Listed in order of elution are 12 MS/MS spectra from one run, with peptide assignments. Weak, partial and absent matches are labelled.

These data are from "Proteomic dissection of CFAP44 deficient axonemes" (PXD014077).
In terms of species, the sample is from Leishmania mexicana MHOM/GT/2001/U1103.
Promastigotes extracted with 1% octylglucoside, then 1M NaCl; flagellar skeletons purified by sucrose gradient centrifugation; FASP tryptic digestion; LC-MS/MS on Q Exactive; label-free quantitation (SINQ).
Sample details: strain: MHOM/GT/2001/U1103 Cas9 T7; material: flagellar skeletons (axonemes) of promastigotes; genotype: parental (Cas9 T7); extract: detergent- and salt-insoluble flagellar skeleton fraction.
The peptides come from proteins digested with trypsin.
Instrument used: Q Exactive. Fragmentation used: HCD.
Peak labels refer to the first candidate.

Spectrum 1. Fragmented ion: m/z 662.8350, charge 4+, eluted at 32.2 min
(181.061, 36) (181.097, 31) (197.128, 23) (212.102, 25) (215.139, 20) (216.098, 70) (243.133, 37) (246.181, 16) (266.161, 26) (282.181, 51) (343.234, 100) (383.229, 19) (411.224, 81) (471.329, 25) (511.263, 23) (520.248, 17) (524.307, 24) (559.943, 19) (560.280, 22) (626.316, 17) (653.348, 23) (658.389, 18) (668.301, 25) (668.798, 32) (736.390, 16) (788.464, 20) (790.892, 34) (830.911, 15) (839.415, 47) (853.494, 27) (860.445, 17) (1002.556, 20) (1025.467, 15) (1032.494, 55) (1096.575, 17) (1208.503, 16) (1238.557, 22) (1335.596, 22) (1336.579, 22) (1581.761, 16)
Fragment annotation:
* 216.098 = b2
* 246.181 = y2
* 266.161 = y7+++
* 282.181 = internal PAL
* 343.234 = y3
* 411.224 = internal PALE
* 471.329 = y4
* 524.307 = internal PALEL
* 559.943 = y16+++
* 560.280 = y16+++ iso1
* 626.316 = b6
* 653.348 = internal PALELE
* 790.892 = y15++
* 839.415 = y16++
* 853.494 = y8
* 1096.575 = y10
Match: SQPALELETPPNSGENEGSTHKPVK with an M+2 precursor
ID confidence: 90%

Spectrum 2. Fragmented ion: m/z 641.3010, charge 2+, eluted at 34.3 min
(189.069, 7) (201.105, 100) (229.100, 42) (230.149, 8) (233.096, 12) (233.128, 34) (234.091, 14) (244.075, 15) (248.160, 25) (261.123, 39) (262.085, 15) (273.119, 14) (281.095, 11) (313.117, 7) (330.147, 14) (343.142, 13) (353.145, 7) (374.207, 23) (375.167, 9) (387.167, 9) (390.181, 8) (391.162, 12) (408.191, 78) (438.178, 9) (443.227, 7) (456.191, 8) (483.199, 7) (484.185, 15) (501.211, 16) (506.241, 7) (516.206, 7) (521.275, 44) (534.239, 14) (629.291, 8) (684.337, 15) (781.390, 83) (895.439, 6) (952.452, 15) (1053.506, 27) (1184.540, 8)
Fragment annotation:
* 201.105 = a2
* 229.100 = b2
* 230.149 = y2-H2O
* 233.096 = internal MT
* 233.128 = internal PY-CO
* 234.091 = internal C[+57.0215]T-CO
* 244.075 = internal C[+57.0215]T-H2O
* 248.160 = y2
* 261.123 = internal PY
* 262.085 = internal C[+57.0215]T
* 273.119 = internal TGN
* 330.147 = b3
* 374.207 = internal PYL
* 375.167 = internal NPY
* 387.167 = b4
* 390.181 = y3-H2O
* 391.162 = y3-NH3
* 408.191 = y3
* 483.199 = b5-H2O
* 484.185 = b5-NH3
* 501.211 = b5
* 521.275 = y4
* 534.239 = internal PYLC[+57.0215]
* 684.337 = y5
* 781.390 = y6
* 895.439 = y7
* 952.452 = y8
* 1053.506 = y9
* 1184.540 = y10
Match: PMTGNPYLC[+57.0215]TK
ID confidence: 99%

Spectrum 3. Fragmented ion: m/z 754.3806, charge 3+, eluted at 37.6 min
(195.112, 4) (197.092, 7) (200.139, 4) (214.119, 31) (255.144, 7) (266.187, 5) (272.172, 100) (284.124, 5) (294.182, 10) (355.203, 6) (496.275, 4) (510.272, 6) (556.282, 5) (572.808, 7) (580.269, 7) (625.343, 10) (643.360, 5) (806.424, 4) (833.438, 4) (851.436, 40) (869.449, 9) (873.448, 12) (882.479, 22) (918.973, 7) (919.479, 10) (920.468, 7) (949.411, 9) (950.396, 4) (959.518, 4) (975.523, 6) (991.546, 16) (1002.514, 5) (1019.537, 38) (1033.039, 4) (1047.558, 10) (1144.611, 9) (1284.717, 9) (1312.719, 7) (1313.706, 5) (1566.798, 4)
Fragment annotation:
* 195.112 = internal PP
* 197.092 = b2-NH3
* 214.119 = b2
* 255.144 = y2-NH3
* 272.172 = y2
* 284.124 = internal PEG
* 294.182 = internal PPV
* 510.272 = b9++
* 572.808 = y11-H3PO4++
* 625.343 = y6-H3PO4
* 833.438 = y15-H3PO4++
* 851.436 = y8-H3PO4
* 882.479 = b8
* 918.973 = y17-H3PO4++
* 919.479 = y17-H3PO4++ iso1
* 949.411 = y8
* 975.523 = y18-H3PO4++
* 991.546 = a9
* 1002.514 = b9-NH3
* 1019.537 = b9
* 1047.558 = y10-H3PO4
* 1144.611 = y11-H3PO4
* 1284.717 = a12
* 1312.719 = b12
Match: VNIGNVERHPPVPEGVNT[+79.9663]PR
ID confidence: 98%

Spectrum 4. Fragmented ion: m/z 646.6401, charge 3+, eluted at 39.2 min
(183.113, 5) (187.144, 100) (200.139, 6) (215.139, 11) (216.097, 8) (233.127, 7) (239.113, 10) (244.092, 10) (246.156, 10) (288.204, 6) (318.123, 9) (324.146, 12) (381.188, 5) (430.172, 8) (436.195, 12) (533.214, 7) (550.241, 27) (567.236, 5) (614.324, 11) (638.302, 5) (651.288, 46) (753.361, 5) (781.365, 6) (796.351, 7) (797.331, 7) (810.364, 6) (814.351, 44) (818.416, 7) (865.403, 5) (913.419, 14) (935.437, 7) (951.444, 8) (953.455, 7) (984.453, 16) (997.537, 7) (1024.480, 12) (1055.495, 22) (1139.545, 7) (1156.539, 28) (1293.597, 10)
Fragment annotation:
* 187.144 = a2
* 215.139 = b2
* 216.097 = internal TN
* 239.113 = internal HT
* 244.092 = internal NE
* 318.123 = y2-NH3
* 324.146 = internal WH
* 381.188 = internal HTAA
* 430.172 = internal NEW
* 436.195 = y3
* 533.214 = y4-NH3
* 550.241 = y4
* 638.302 = y11-H2O++
* 651.288 = y5
* 781.365 = b6
* 797.331 = y6-NH3
* 814.351 = y6
* 913.419 = y7
* 935.437 = b8-H2O
* 953.455 = b8
* 984.453 = y8
* 1024.480 = b9
* 1055.495 = y9
* 1156.539 = y10
* 1293.597 = y11
Match: TLNEWHTAAVYTNTC[+57.0215]R with an M+1 precursor
ID confidence: 99%

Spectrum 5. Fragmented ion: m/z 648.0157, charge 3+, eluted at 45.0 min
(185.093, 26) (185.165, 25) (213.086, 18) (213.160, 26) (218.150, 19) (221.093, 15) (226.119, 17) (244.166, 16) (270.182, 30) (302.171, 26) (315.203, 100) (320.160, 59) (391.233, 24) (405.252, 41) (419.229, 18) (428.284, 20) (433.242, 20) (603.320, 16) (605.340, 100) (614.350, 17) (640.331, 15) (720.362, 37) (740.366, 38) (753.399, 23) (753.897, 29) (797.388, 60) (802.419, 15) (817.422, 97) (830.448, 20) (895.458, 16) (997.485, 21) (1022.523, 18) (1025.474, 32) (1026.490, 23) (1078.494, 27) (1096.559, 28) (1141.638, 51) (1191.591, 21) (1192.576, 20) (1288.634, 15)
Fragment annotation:
* 218.150 = y2
* 315.203 = y3
* 428.284 = y4
* 614.350 = y6
* 753.399 = y15++
* 753.897 = y15++ iso1
Match: AAVPPPPTHGMGTLGELPAK with an M+1 precursor
ID confidence: 80%

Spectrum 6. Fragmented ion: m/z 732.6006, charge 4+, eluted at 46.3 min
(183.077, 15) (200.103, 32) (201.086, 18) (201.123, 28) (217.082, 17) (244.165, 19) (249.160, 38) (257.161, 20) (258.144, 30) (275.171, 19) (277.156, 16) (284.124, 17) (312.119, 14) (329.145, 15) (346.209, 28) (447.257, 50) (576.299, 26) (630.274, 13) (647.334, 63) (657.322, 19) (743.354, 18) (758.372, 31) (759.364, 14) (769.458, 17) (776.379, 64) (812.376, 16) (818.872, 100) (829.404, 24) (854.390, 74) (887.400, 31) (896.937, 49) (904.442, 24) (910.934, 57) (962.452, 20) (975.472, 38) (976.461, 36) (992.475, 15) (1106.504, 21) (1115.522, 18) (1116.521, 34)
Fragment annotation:
* 183.077 = internal EA-H2O
* 200.103 = internal AQ
* 201.086 = internal EA
* 257.161 = y2-H2O
* 258.144 = y2-NH3
* 275.171 = y2
* 329.145 = internal AQE
* 346.209 = y3
* 447.257 = y4
* 576.299 = y5
* 647.334 = y6
* 657.322 = b5
* 758.372 = b6
* 759.364 = y7-NH3
* 776.379 = y7
* 812.376 = b7-NH3
* 818.872 = b13++
* 829.404 = b7
* 854.390 = b14++
* 887.400 = y8-NH3
* 904.442 = y8
* 910.934 = b15++
* 975.472 = y9
* 976.461 = b16++
* 992.475 = b8
* 1106.504 = b9
Match: RIEEETAYNRQMDAIMAQEAETAQK with an M+1 precursor
ID confidence: 99%

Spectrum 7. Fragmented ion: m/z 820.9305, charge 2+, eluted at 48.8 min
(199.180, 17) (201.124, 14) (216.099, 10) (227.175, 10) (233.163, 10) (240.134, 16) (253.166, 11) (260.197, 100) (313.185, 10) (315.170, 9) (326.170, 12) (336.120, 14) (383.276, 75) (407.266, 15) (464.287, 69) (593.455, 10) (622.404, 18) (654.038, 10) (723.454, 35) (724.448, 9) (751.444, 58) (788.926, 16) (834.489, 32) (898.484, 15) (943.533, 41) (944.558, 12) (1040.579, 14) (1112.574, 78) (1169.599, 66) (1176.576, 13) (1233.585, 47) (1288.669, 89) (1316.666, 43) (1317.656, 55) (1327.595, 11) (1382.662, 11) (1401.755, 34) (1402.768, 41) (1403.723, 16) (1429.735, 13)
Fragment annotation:
* 199.180 = a2
* 227.175 = b2
* 240.134 = internal PAA
* 260.197 = y2
* 336.120 = internal YDG
* 383.276 = b3
* 407.266 = y3
* 464.287 = y4
* 622.404 = b6
* 723.454 = a7
* 751.444 = b7
* 834.489 = b8-CH4SO
* 898.484 = b8
* 1112.574 = b10-CH4SO
* 1169.599 = b11-CH4SO
* 1176.576 = b10
* 1233.585 = b11
* 1316.666 = b12-CH4SO
Match: LLRPAAEM[+15.9949]YDGFLK with an M+1 precursor
ID confidence: 99%

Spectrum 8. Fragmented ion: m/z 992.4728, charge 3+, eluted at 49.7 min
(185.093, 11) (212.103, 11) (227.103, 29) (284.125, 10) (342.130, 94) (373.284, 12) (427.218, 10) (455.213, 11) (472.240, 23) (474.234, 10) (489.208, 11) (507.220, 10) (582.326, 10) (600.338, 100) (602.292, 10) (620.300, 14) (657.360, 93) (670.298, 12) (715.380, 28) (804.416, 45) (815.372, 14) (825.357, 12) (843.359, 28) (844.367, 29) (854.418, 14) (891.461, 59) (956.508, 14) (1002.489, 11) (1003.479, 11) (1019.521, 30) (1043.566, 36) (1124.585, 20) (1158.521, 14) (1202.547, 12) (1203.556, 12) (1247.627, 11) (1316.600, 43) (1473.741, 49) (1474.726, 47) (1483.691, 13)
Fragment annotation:
* 185.093 = internal PS
* 212.103 = internal NP
* 227.103 = internal PE
* 284.125 = internal GPE
* 342.130 = internal PED
* 455.213 = internal PEDI
* 474.234 = internal PVYN
* 582.326 = y6-H2O
* 600.338 = y6
* 657.360 = y7
* 804.416 = y8
* 815.372 = a8
* 825.357 = b8-H2O
* 843.359 = b8
* 844.367 = b8 iso1
* 891.461 = y9
* 1002.489 = y10-NH3
* 1019.521 = y10
* 1202.547 = b11
* 1203.556 = b11 iso1
* 1247.627 = y12
* 1316.600 = b12
* 1473.741 = y14
Match: SAGPEYTHPVYNPSPEDIQSFGPPSTAK with an M+2 precursor
ID confidence: 90%

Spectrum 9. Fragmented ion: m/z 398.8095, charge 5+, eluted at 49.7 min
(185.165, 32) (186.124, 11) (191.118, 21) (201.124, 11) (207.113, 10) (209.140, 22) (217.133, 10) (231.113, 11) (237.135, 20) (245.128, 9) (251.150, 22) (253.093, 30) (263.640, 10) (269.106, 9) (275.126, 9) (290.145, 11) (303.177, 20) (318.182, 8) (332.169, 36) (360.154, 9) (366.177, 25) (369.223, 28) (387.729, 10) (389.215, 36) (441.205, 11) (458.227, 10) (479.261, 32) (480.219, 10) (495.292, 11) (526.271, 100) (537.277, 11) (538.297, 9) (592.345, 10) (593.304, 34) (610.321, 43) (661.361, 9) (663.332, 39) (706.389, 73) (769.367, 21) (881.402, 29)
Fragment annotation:
* 209.140 = internal HV-CO
* 237.135 = internal HV
* 251.150 = internal LH
* 253.093 = internal HD
* 263.640 = y4++
* 269.106 = internal MH
* 275.126 = internal HH
* 290.145 = y2
* 332.169 = y5++
* 366.177 = internal LHD
* 389.215 = y3
* 441.205 = y7++
* 479.261 = b4
* 480.219 = internal HDLN
* 526.271 = y4
* 592.345 = b5
* 663.332 = y5
* 706.389 = b6
* 881.402 = y7
Match: ILHDLNIAAFSMHHVDR with an M+1 precursor
ID confidence: 99%

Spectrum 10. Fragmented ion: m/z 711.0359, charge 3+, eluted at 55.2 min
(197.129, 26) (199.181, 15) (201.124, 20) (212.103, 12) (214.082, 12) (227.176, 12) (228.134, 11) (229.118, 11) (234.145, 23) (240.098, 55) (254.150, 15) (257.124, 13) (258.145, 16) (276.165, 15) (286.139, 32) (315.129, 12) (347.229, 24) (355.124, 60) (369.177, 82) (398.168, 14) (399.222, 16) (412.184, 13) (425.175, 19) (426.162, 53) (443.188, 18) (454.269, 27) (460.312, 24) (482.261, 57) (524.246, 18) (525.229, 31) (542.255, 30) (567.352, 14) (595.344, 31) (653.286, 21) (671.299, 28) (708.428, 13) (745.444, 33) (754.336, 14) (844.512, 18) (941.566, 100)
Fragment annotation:
* 197.129 = internal VP
* 199.181 = internal II-CO
* 201.124 = internal LS
* 227.176 = internal II
* 229.118 = internal VE
* 234.145 = y2
* 240.098 = b2-NH3
* 254.150 = internal PVG
* 257.124 = b2
* 286.139 = internal DAV
* 315.129 = internal QDA
* 347.229 = y3
* 355.124 = b3-NH3
* 369.177 = internal PVGD
* 399.222 = internal GDII
* 425.175 = b4-H2O
* 426.162 = b4-NH3
* 443.188 = b4
* 460.312 = y4
* 482.261 = internal PVGDI
* 524.246 = b5-H2O
* 525.229 = b5-NH3
* 542.255 = b5
* 595.344 = internal PVGDII
* 653.286 = b6-H2O
* 671.299 = b6
* 745.444 = y7
* 754.336 = b7-H2O
* 844.512 = y8
* 941.566 = y9
Match: QQDAVETSGSSVPVGDIILSK with an M+1 precursor
ID confidence: 99%

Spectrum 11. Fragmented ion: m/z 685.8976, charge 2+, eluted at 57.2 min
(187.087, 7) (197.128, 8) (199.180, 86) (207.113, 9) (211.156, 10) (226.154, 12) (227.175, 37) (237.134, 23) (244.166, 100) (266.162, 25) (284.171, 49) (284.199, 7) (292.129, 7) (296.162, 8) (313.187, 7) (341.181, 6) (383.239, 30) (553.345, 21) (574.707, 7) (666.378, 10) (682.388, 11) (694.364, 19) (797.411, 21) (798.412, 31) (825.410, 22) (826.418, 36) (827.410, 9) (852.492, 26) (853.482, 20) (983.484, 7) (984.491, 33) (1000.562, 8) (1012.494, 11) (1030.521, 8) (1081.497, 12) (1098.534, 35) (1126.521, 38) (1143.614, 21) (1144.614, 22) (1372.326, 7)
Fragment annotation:
* 199.180 = a2
* 227.175 = b2
* 266.162 = y2-H2O
* 284.171 = y2
* 284.199 = b3
* 292.129 = internal GSF
* 383.239 = y3
* 553.345 = y5
* 682.388 = y6
* 852.492 = y8
* 1143.614 = y11
* 1144.614 = y11 iso1
Match: LLGSFGLEGIVHK with an M+1 precursor
ID confidence: 99%

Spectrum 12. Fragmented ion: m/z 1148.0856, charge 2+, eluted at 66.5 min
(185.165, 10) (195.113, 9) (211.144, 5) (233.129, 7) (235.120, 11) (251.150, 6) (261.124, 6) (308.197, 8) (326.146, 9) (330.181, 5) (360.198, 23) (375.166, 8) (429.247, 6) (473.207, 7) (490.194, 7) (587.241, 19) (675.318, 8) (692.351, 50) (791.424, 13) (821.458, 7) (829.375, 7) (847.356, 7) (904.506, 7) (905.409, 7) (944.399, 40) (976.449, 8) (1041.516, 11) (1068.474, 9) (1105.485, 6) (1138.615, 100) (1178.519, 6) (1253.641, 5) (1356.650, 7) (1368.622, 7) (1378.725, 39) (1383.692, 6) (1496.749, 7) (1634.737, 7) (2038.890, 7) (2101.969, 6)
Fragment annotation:
* 185.165 = a2
* 308.197 = internal IPP
* 375.166 = internal PYN
* 490.194 = internal PYND
* 675.318 = y5-NH3
* 692.351 = y5
* 791.424 = y6
* 904.506 = y7
* 1041.516 = b9
* 1138.615 = y9
* 1253.641 = y10
Match: VIPPYNDLEDPHLVPYWAR with an M+1 precursor
ID confidence: 90%